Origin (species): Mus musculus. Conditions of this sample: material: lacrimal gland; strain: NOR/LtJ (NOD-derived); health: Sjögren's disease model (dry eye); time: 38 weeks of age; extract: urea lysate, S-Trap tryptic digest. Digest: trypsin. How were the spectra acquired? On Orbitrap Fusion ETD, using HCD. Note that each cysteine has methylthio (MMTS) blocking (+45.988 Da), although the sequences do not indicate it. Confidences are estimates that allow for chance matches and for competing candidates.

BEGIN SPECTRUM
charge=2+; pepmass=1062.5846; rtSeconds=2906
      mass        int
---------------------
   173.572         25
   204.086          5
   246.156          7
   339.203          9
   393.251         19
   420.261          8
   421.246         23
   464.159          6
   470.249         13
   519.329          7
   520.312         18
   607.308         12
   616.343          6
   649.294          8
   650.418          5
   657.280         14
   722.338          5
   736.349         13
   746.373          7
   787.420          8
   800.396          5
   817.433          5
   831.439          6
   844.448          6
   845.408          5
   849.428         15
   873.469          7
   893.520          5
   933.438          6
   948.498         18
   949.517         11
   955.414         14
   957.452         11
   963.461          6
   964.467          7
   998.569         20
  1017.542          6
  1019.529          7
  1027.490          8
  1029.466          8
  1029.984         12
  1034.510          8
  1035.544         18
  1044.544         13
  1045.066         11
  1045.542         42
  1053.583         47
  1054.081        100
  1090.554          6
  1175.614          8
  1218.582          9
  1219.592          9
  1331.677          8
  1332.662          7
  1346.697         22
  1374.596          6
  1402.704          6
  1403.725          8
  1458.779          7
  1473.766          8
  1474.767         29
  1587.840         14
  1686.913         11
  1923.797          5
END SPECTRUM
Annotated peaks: 1054.081 -> prec-NH3 2+; 1053.583 -> prec-H2O 2+; 1474.767 -> y13; 421.246 -> b4-NH3; 1346.697 -> y12; 998.569 -> y18 2+; 520.312 -> b5-NH3; 948.498 -> y8; 849.428 -> y7; 1587.840 -> y14; 736.349 -> y6; 470.249 -> y4; 607.308 -> y5; 1686.913 -> y15; 339.203 -> b3; 1175.614 -> y10; 420.261 -> b4-H2O; 519.329 -> b5-H2O; 650.418 -> b6
Sequence: QPLVVLQGNNIVLEHHASR
Certainty: almost certain
Modifications: none; Formula: C93H154N30O27; Theoretical neutral mass: 2123.1600 Da; Precursor error: -2.5 ppm; Share of listed intensity explained: 48%; Source protein: Basement membrane-specific heparan sulfate proteoglycan core protein (Hspg2, Q05793); Location: 1027-1045; Taxon: Mus musculus; Neutral mass: 2123.155 Da; Order not fixed by the main ion series: P2-L3, G8-N9, N10-I11, H16-R19